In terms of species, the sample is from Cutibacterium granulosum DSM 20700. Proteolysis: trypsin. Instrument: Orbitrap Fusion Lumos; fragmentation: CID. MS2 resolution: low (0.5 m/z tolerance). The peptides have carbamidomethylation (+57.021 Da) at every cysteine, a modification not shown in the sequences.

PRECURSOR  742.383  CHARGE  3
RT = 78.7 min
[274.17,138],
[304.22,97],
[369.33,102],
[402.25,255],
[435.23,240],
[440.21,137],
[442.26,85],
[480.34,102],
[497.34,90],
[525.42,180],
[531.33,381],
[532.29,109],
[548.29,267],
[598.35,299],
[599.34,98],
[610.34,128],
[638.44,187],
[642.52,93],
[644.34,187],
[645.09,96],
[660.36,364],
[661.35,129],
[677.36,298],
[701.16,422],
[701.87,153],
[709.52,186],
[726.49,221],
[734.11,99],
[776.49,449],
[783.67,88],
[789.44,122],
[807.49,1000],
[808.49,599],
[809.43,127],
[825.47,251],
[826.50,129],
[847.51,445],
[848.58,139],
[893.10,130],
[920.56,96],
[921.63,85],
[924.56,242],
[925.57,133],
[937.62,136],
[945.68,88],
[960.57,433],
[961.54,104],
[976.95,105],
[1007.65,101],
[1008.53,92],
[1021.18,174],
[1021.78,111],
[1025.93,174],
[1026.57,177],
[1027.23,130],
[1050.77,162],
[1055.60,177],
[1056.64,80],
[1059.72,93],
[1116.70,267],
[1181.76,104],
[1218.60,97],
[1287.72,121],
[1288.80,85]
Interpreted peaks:
274.17  y2
402.25  y3
442.26  b5
531.33  y4
532.29  y4 M+1
598.35  b7
599.34  b7 M+1
644.34  b14-H2O++
660.36  y5
661.35  y5 M+1
701.16  y11++
726.49  b9
783.67  b16++
789.44  y6-H2O
807.49  y6
808.49  y6 M+1
825.47  b10
826.50  b10 M+1
920.56  y7
924.56  b11
925.57  b11 M+1
1007.65  y8
1021.18  y19++
1055.60  b12
1056.64  b12 M+1
1218.60  b13
1287.72  b14-H2O
1288.80  b14-H2O M+1
Match: ALADAGVGAVVMYSLFEEQVR - 99%
Chemical formula: C99H157N25O31S; Calculated monoisotopic mass: 2224.1198 Da; Explained intensity: 51%; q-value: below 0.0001; Observed mass: 2224.127 Da; Residues whose order the peaks leave open: A1-L2, A3-A5, G6-V7, G8-A9, V20-R21